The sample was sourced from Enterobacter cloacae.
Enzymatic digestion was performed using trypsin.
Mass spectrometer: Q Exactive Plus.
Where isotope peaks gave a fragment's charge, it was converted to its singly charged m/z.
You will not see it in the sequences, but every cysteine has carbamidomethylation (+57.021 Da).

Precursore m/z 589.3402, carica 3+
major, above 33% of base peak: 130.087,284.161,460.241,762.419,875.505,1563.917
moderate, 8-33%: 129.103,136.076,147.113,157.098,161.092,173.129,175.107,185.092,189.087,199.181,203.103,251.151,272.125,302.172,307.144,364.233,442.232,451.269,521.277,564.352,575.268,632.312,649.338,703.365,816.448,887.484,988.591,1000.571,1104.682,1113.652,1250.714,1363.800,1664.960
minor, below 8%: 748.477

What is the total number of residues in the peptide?
Its length is 16 residues.

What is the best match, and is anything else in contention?
1) TTSILHLLAIKDPSEK (very strong)

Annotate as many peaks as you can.
460.241 y4 | 130.087 y1-NH3 | 1563.917 y14 | 284.161 int. TSI-H2O | 175.107 a2 | 1000.571 y9 | 129.103 y1-H2O | 1250.714 y11 | 203.103 b2 | 887.484 y8 | 1363.800 y12 | 1113.652 y10 | 703.365 y6 | 251.151 int. LH | 451.269 int. SILH | 364.233 int. ILH | 147.113 y1 | 575.268 y5 | 302.172 int. TSI | 442.232 y4-H2O | 816.448 y7 | 272.125 b3-H2O | 185.092 b2-H2O | 189.087 int. TS | 1664.960 y15 | 161.092 int. TS-CO

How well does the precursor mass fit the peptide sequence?
Theory gives m/z 589.3401; the error is then +0.1 ppm.

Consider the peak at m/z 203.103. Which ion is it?
m/z: 203.103 | Ion: b2 | Description: the first 2 residues (TT), charge 1+

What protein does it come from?
GTP-binding protein (HWQ14_12435, A0A7H8UF62), residues 16 to 31.